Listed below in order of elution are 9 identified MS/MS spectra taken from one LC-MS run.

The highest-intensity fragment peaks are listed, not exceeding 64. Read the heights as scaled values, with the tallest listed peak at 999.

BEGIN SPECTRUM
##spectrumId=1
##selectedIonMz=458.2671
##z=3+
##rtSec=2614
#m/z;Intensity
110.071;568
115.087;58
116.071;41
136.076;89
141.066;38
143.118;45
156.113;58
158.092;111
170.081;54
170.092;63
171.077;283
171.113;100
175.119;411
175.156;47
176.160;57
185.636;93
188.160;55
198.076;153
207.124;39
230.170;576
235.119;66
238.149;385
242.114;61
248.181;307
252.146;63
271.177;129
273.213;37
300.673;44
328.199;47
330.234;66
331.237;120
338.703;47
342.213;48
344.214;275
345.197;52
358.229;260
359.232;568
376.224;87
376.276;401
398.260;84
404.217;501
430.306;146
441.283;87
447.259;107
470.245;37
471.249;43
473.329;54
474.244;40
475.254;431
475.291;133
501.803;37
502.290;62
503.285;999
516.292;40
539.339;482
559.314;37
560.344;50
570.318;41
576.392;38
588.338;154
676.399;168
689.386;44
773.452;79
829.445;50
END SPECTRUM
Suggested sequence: [+229.1629]-C[+71.0371]VPPHYK[+229.1629]
Reliability: 90%
Runners-up: none in contention
From protein: Mitochondrial import inner membrane translocase subunit Tim10 (TIMM10, P62072)
What each peak is:
m/z 376.276: y1
m/z 539.339: y2
m/z 676.399: y3
m/z 338.703: y3++
m/z 773.452: y4
m/z 404.217: b1
m/z 503.285: b2
m/z 376.224: a1
m/z 475.291: a2
m/z 110.071: H immonium
m/z 136.076: Y immonium
m/z 230.170: cleaved tag

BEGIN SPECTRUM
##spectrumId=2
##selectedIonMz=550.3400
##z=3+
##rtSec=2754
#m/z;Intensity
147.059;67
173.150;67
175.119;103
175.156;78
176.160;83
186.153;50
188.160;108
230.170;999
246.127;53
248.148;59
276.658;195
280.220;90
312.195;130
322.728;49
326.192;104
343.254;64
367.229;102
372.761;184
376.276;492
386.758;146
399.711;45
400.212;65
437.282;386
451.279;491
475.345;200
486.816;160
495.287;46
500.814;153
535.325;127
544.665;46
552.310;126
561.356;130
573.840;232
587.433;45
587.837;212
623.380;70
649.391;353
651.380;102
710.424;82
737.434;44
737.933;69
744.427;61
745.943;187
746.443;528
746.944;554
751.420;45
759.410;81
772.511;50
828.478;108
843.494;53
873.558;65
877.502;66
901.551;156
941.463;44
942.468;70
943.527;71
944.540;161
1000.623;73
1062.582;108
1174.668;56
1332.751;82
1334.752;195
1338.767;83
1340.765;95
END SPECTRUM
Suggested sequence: [+229.1629]-K[+229.1629]GQEVC[+71.0371]VK[+229.1629]
Reliability: 90%
Runners-up: none in contention
From protein: Eukaryotic translation initiation factor 5B (EIF5B, O60841)
What each peak is:
m/z 376.276: y1
m/z 475.345: y2
m/z 649.391: y3
m/z 877.502: y5
m/z 1062.582: y7
m/z 587.433: b1
m/z 322.728: b2++
m/z 772.511: b3
m/z 386.758: b3++
m/z 901.551: b4
m/z 451.279: b4++
m/z 1000.623: b5
m/z 500.814: b5++
m/z 1174.668: b6
m/z 587.837: b6++
m/z 873.558: a4
m/z 544.665: precursor-NH3+++
m/z 230.170: cleaved tag

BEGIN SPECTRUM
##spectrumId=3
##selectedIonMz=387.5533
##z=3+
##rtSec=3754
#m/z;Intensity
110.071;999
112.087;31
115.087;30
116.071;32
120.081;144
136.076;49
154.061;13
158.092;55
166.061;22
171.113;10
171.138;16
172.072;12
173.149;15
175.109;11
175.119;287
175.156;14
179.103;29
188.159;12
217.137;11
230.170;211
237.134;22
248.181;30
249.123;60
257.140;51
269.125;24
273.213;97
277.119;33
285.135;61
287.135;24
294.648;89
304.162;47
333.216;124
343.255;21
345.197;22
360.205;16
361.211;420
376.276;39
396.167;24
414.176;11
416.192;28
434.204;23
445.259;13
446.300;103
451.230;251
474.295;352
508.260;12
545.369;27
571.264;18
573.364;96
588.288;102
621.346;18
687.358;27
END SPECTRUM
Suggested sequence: [TMT6plex]-MLVHFER
Reliability: 99%
Runners-up: none in contention
Modified residues: a TMT 6/10/11-plex tag on the N-terminus; From protein: PHD finger protein 20-like protein 1 (PHF20L1, A8MW92)
What each peak is:
m/z 175.119: y1
m/z 304.162: y2
m/z 451.230: y3
m/z 588.288: y4
m/z 294.648: y4++
m/z 687.358: y5
m/z 361.211: b1
m/z 474.295: b2
m/z 573.364: b3
m/z 158.092: y1-NH3
m/z 287.135: y2-NH3
m/z 434.204: y3-NH3
m/z 571.264: y4-NH3
m/z 333.216: a1
m/z 446.300: a2
m/z 545.369: a3
m/z 237.134: int VH
m/z 249.123: int FE-CO
m/z 257.140: int HF-CO
m/z 277.119: int FE
m/z 285.135: int HF
m/z 396.167: int HFE-H2O
m/z 414.176: int HFE
m/z 110.071: H immonium
m/z 112.087: R-NH3 immonium
m/z 120.081: F immonium
m/z 230.170: cleaved tag

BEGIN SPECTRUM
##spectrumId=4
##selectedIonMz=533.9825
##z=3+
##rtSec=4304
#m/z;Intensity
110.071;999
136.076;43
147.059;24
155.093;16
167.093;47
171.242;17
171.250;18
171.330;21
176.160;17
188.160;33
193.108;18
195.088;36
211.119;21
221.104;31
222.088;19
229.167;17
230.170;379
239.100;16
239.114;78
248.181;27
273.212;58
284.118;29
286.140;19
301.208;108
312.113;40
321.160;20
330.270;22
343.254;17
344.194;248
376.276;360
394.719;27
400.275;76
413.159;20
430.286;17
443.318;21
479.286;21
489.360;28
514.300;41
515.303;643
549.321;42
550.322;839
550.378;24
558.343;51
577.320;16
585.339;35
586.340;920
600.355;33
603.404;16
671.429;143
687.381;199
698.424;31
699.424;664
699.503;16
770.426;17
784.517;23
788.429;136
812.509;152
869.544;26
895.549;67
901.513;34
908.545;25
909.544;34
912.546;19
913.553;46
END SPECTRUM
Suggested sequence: [+229.1629]-AVDALLTHC[+71.0371]K[+229.1629]
Reliability: 90%
Runners-up: none in contention
From protein: Ribosomal L1 domain-containing protein 1 (RSL1D1, O76021)
What each peak is:
m/z 376.276: y1
m/z 550.322: y2
m/z 687.381: y3
m/z 344.194: y3++
m/z 788.429: y4
m/z 394.719: y4++
m/z 901.513: y5
m/z 301.208: b1
m/z 400.275: b2
m/z 515.303: b3
m/z 586.340: b4
m/z 699.424: b5
m/z 812.509: b6
m/z 913.553: b7
m/z 895.549: b7-H2O
m/z 273.212: a1
m/z 558.343: a4
m/z 671.429: a5
m/z 784.517: a6
m/z 211.119: int TH-CO
m/z 221.104: int TH-H2O
m/z 239.114: int TH
m/z 284.118: int HC[+71.0371]-CO
m/z 286.140: int VDA
m/z 312.113: int HC[+71.0371]
m/z 413.159: int THC[+71.0371]
m/z 110.071: H immonium
m/z 230.170: cleaved tag

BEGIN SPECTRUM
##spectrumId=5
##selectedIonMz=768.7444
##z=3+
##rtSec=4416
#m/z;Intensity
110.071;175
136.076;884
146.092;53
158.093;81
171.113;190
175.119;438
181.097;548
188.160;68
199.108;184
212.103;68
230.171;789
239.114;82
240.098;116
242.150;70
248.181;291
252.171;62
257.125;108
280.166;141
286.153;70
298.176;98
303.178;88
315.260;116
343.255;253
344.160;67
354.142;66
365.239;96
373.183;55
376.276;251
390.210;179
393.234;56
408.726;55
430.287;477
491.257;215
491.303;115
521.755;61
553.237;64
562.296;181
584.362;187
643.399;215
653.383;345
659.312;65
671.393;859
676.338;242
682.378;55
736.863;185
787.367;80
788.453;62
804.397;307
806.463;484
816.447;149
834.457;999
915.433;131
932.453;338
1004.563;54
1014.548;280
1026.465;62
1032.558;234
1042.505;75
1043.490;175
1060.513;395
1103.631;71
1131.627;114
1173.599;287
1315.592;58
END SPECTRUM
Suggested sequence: [TMT6plex]-LSPGSYPTVIQQQNATSQR
Reliability: 99%
Runners-up: none in contention
Modified residues: a TMT 6/10/11-plex tag on the N-terminus; From protein: Nuclear factor of activated T-cells, cytoplasmic 2 (NFATC2, Q13469)
What each peak is:
m/z 175.119: y1
m/z 303.178: y2
m/z 390.210: y3
m/z 491.257: y4
m/z 562.296: y5
m/z 676.338: y6
m/z 804.397: y7
m/z 932.453: y8
m/z 1060.513: y9
m/z 1173.599: y10
m/z 343.255: b1
m/z 430.287: b2
m/z 584.362: b4
m/z 671.393: b5
m/z 834.457: b6
m/z 1032.558: b8
m/z 1131.627: b9
m/z 158.093: y1-NH3
m/z 286.153: y2-NH3
m/z 373.183: y3-NH3
m/z 659.312: y6-NH3
m/z 787.367: y7-NH3
m/z 915.433: y8-NH3
m/z 1042.505: y9-H2O
m/z 1043.490: y9-NH3
m/z 521.755: y9-H2O++
m/z 653.383: b5-H2O
m/z 816.447: b6-H2O
m/z 1014.548: b8-H2O
m/z 315.260: a1
m/z 643.399: a5
m/z 806.463: a6
m/z 1004.563: a8
m/z 1103.631: a9
m/z 171.113: int PT-CO
m/z 181.097: int PT-H2O
m/z 199.108: int PT
m/z 242.150: int IQ
m/z 257.125: int QQ
m/z 280.166: int PTV-H2O
m/z 298.176: int PTV
m/z 136.076: Y immonium
m/z 230.171: cleaved tag

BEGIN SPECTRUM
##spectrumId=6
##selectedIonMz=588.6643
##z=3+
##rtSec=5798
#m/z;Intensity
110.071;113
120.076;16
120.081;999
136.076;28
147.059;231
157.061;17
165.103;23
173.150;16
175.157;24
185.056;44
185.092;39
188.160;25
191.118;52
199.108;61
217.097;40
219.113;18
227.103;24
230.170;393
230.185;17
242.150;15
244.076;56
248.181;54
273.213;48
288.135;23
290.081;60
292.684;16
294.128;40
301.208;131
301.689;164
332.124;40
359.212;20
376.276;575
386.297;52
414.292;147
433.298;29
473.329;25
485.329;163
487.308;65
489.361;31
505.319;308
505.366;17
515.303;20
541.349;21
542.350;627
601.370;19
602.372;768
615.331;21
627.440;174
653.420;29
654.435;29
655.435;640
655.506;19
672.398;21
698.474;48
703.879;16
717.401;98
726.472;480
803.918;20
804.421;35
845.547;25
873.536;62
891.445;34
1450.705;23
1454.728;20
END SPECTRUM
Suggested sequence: [+229.1629]-ALAGLAFC[+71.0371]DPEK[+229.1629]
Reliability: 90%
Runners-up: none in contention
From protein: Up-regulator of cell proliferation (URGCP, Q8TCY9)
What each peak is:
m/z 376.276: y1
m/z 505.319: y2
m/z 602.372: y3
m/z 301.689: y3++
m/z 717.401: y4
m/z 891.445: y5
m/z 301.208: b1
m/z 414.292: b2
m/z 485.329: b3
m/z 542.350: b4
m/z 655.435: b5
m/z 726.472: b6
m/z 873.536: b7
m/z 487.308: y2-H2O
m/z 292.684: y3-H2O++
m/z 273.213: a1
m/z 386.297: a2
m/z 627.440: a5
m/z 698.474: a6
m/z 845.547: a7
m/z 191.118: int AF-CO
m/z 199.108: int PE-CO
m/z 219.113: int AF
m/z 227.103: int PE
m/z 242.150: int LAG
m/z 290.081: int C[+71.0371]D
m/z 120.081: F immonium
m/z 230.170: cleaved tag

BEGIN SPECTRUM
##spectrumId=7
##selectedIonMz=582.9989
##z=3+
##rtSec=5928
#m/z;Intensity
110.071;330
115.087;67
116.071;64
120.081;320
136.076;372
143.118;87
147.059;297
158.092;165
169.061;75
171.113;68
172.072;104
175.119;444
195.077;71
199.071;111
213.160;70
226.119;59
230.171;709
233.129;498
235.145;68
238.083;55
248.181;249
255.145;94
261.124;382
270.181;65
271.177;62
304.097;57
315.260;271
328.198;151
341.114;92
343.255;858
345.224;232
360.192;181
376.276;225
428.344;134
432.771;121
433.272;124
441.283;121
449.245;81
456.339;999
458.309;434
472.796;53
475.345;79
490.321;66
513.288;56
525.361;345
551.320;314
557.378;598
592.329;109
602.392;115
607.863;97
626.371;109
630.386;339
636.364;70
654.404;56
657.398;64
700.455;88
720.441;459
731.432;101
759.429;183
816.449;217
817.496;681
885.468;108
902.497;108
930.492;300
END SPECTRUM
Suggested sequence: [+229.1629]-LIC[+71.0371]EGNPYVLGIR
Reliability: 90%
Runners-up: none in contention
From protein: Pyridine nucleotide-disulfide oxidoreductase domain-containing protein 1 (PYROXD1, Q8WU10)
What each peak is:
m/z 175.119: y1
m/z 345.224: y3
m/z 458.309: y4
m/z 557.378: y5
m/z 720.441: y6
m/z 817.496: y7
m/z 343.255: b1
m/z 456.339: b2
m/z 630.386: b3
m/z 759.429: b4
m/z 816.449: b5
m/z 930.492: b6
m/z 158.092: y1-NH3
m/z 271.177: y2-NH3
m/z 328.198: y3-NH3
m/z 441.283: y4-NH3
m/z 315.260: a1
m/z 428.344: a2
m/z 602.392: a3
m/z 731.432: a4
m/z 902.497: a6
m/z 143.118: int LG-CO
m/z 171.113: int LG
m/z 172.072: int GN
m/z 213.160: int VL
m/z 233.129: int PY-CO
m/z 261.124: int PY
m/z 270.181: int VLG
m/z 304.097: int C[+71.0371]E
m/z 360.192: int PYV
m/z 136.076: Y immonium
m/z 230.171: cleaved tag

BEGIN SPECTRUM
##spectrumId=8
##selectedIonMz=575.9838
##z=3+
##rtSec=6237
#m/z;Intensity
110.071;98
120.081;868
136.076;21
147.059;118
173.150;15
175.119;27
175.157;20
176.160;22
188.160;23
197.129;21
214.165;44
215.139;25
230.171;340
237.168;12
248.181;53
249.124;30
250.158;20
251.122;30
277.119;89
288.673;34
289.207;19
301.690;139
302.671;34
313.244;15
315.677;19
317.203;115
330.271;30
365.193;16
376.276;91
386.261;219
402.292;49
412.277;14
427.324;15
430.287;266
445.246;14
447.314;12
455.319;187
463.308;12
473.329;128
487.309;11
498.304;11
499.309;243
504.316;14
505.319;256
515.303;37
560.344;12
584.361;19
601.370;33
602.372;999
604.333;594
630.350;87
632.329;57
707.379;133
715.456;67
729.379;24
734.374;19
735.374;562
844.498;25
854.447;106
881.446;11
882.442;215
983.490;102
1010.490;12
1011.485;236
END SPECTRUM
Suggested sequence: [+229.1629]-SLC[+71.0371]MFEIPK[+229.1629]E
Reliability: 90%
Runners-up: none in contention
From protein: Mediator of RNA polymerase II transcription subunit 9 (MED9, Q9NWA0)
What each peak is:
m/z 505.319: y2
m/z 602.372: y3
m/z 301.690: y3++
m/z 715.456: y4
m/z 844.498: y5
m/z 317.203: b1
m/z 430.287: b2
m/z 604.333: b3
m/z 735.374: b4
m/z 882.442: b5
m/z 1011.485: b6
m/z 487.309: y2-H2O
m/z 584.361: y3-H2O
m/z 412.277: b2-H2O
m/z 289.207: a1
m/z 402.292: a2
m/z 707.379: a4
m/z 854.447: a5
m/z 983.490: a6
m/z 249.124: int FE-CO
m/z 277.119: int FE
m/z 427.324: int PK[+229.1629]-CO
m/z 455.319: int PK[+229.1629]
m/z 120.081: F immonium
m/z 230.171: cleaved tag

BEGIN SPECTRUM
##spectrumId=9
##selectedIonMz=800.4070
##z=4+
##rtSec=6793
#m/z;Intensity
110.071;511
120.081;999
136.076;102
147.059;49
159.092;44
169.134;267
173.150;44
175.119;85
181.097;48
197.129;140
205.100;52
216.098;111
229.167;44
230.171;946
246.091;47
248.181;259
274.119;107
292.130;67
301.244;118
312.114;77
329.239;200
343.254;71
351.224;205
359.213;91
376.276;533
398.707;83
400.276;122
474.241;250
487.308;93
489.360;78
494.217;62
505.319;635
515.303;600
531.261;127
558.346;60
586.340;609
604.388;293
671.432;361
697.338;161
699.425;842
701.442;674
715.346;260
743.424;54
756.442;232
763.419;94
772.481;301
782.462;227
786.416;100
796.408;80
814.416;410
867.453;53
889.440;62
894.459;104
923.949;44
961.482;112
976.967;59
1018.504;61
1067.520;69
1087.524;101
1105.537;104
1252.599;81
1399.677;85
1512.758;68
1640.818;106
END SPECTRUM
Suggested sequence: [+229.1629]-EDGPSVFGSFFLQHC[+71.0371]VTMNTPVEK[+229.1629]
Reliability: 90%
Runners-up: none in contention
From protein: Leucine-rich PPR motif-containing protein, mitochondrial (LRPPRC, P42704)
What each peak is:
m/z 376.276: y1
m/z 505.319: y2
m/z 604.388: y3
m/z 701.442: y4
m/z 351.224: y4++
m/z 359.213: b1
m/z 474.241: b2
m/z 531.261: b3
m/z 715.346: b5
m/z 814.416: b6
m/z 961.482: b7
m/z 1018.504: b8
m/z 1105.537: b9
m/z 1252.599: b10
m/z 1399.677: b11
m/z 1512.758: b12
m/z 1640.818: b13
m/z 889.440: b14++
m/z 487.308: y2-H2O
m/z 697.338: b5-H2O
m/z 796.408: b6-H2O
m/z 1087.524: b9-H2O
m/z 1067.520: b17-H2O++
m/z 786.416: a6
m/z 169.134: int PV-CO
m/z 197.129: int PV
m/z 216.098: int NT
m/z 246.091: int MN
m/z 274.119: int FGS-H2O
m/z 292.130: int FGS
m/z 312.114: int HC[+71.0371]
m/z 110.071: H immonium
m/z 120.081: F immonium
m/z 230.171: cleaved tag

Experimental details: The sample analysed here came from Homo sapiens. The study asks how homozygous knockout of HBB in the human erythroid progenitor cell line HUDEP2 leads to up-regulation of HBG1/2 (fetal globin). Wild-type and HBB-knockout cells (three biological replicates each) were compared by ATAC-seq, RNA-seq, TMT-labelled proteomics and TiO2-enriched phosphoproteomics. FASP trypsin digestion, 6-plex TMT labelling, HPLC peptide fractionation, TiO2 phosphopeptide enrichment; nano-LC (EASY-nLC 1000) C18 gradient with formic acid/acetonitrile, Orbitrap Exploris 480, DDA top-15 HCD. Conditions of this sample: strain: HUDEP2; material: cells; mixed conditions: wild type and HBB knockout. Peptides were produced with trypsin as the protease. For these spectra the fragmentation method was HCD.